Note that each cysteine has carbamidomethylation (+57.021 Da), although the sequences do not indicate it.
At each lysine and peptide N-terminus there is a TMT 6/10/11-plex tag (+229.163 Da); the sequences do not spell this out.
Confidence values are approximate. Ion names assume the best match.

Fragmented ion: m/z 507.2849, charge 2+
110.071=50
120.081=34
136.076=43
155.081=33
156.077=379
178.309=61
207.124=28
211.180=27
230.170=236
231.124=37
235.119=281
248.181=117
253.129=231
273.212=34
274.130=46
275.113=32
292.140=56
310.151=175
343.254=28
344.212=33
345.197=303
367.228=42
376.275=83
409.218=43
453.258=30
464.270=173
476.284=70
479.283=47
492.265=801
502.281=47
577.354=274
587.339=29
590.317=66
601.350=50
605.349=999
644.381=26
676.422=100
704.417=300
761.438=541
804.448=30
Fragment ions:
m/z 605.349: b3
m/z 492.265: b2
m/z 761.438: b5
m/z 156.077: y1
m/z 345.197: b1
m/z 704.417: b4
m/z 235.119: y2-H2O
m/z 577.354: a3
m/z 230.170: whole tag
m/z 253.129: y2
m/z 310.151: y3
m/z 464.270: a2
m/z 676.422: a4
m/z 292.140: y3-H2O
m/z 110.071: immonium H
m/z 409.218: y4
m/z 120.081: immonium F
m/z 155.081: internal GP
m/z 587.339: b3-H2O
Matches: {"DFLVGPH": 0.99}
Mods: only the fixed ones
Chemical formula: C45[13C]4H73N10[15N]O12
Calculated mass: 1012.5545 Da
Backbone bonds with an ion: 6 of 6
Termini: one end was not made by the enzyme
Order not fixed by the main ion series: none

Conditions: The material is from Mus musculus. Sample details: material: jejunal tissue. Digestion was done with trypsin. Instrument used: Orbitrap Fusion Lumos. Fragmentation used: HCD.